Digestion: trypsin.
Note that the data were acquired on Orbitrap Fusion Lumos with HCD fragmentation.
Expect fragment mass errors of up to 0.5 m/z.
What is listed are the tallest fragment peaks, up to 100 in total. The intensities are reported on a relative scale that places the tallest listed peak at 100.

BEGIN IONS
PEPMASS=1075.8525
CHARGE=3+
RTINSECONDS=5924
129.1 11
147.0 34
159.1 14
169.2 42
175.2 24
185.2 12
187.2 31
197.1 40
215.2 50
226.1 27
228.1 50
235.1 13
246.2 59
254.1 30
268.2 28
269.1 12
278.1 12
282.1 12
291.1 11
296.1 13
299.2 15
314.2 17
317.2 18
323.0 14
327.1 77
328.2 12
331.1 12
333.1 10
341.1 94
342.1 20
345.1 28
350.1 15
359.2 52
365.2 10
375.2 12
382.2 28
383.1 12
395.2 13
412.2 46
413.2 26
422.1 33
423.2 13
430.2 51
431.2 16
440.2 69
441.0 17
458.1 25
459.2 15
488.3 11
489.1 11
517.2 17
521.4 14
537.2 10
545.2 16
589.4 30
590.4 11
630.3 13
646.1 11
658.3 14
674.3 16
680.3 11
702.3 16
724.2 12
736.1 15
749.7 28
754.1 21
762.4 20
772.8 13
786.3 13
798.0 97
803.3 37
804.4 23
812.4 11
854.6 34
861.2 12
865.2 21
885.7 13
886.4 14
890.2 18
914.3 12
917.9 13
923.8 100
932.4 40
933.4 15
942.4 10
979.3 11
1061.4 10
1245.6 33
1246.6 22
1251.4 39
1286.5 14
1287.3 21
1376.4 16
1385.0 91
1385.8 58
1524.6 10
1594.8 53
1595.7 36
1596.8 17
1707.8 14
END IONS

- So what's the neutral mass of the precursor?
  M = (m/z − 1.00728) × 3 = 3224.536 Da.

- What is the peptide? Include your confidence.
  1. LTGSVPVANYEEEELPHDPSEETLTIEAR (confident, 99%)

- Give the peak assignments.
  175.2  y1
187.2  a2
215.2  b2
228.1  y2-H2O
246.2  y2
254.1  b3-H2O
359.2  b4
375.2  y3
488.3  y4
537.2  b6-H2O
589.4  y5
590.4  y5 isotope
702.3  y6
798.0  y14^2
803.3  y7
804.4  y7 isotope
854.6  y15^2
865.2  b16^2
923.8  y24^3
932.4  y8
1245.6  y11
1246.6  y11 isotope
1251.4  y21^2
1286.5  y22^2
1385.0  y24^2
1594.8  y14
1595.7  y14 isotope
1707.8  y15

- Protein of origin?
  Selenoprotein N (Selenon, D3Z2R5), residues 99 to 127.

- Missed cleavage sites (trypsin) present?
  Count: 0.

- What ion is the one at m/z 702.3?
  That's y6 at m/z 702.3, in other words the last 6 residues (LTIEAR), charge 1+.

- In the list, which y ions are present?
  y1, y2, y3, y4, y5, y6, y7, y8, y11, y14, y15, y21, y22 and y24.